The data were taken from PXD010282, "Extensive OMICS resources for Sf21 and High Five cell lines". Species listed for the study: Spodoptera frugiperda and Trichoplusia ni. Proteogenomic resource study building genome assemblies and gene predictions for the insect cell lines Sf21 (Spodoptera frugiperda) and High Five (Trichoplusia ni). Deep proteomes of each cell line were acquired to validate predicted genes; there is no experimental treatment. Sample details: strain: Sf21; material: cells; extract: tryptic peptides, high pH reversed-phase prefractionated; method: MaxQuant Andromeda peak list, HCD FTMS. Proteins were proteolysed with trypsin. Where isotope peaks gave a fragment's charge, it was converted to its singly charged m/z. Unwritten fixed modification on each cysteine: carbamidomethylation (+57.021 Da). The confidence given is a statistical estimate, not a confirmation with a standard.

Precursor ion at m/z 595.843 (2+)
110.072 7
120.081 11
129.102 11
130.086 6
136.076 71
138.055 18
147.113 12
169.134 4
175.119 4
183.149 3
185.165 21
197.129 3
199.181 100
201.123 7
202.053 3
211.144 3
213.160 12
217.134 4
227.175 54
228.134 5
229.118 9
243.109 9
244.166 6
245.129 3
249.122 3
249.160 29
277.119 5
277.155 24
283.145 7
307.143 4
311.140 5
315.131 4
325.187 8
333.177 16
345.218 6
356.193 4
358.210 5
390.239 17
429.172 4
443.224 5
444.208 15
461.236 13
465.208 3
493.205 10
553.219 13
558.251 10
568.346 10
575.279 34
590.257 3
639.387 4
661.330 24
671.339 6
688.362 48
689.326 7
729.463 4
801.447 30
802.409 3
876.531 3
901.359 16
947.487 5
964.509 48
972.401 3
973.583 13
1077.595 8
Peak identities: 147.113 [y1 +K], 333.177 [y3 +GE], 461.236 [y4 +Q], 575.279 [y5 +N], 688.362 [y6 +L], 801.447 [y7 +L], 964.509 [y8 +Y], 1077.595 [y9 +L], 227.175 [b2 +IL], 390.239 [b3 +Y], 129.102 [y1-H2O], 130.086 [y1-NH3], 443.224 [y4-H2O], 444.208 [y4-NH3], 558.251 [y5-NH3], 671.339 [y6-NH3], 947.487 [y8-NH3], 199.181 [a2], 228.134 [internal LN], 243.109 [internal NQ], 249.160 [internal LY-CO], 277.155 [internal LY], 315.131 [internal QGE], 356.193 [internal LNQ], 429.172 [internal NQGE], 136.076 [immonium Y]
Best candidate: ILYLLNQGEK
Conf.: confident
Not ruled out: none found
Modifications: none; Molecular formula: C55H91N13O16; Calculated mass: 1189.6707 Da; Explained intensity: 68%; Order not shown by the fragments: G8-E9